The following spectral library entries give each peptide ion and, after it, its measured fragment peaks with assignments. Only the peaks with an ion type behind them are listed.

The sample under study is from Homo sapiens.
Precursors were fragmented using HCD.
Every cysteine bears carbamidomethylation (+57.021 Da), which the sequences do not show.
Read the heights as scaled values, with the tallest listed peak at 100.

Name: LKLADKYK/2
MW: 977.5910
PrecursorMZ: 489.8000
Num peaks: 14
129.103 100 y1-H2O+
130.087 9 y1-NH3+
136.077 51 imm Y
147.114 17 y1+
242.188 16 b2+
310.178 14 y2+
355.273 10 b3+
428.254 5 internal KLAD
433.263 14 y7++
438.276 13 y3+
553.299 5 y4+
624.332 16 y5+
737.423 53 y6+
865.521 13 y7+
Assignment confidence: 90%

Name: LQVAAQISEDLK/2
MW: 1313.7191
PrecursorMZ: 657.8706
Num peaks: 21
129.103 19 y1-H2O+
130.087 11 y1-NH3+
147.114 12 y1+
171.113 5 internal VA
201.124 3 internal IS
225.124 31 b2-NH3+
242.151 100 b2+
260.198 15 y2+
271.141 8 internal AAQ
332.111 8 internal SED
341.220 17 b3+
370.210 6 internal QVAA
375.226 9 y3+
445.195 3 internal ISED
591.303 24 y5+
704.386 17 y6+
815.420 11 y7-NH3+
832.443 6 y7+
903.486 30 y8+
974.522 44 y9+
1073.590 56 y10+
Assignment confidence: 99%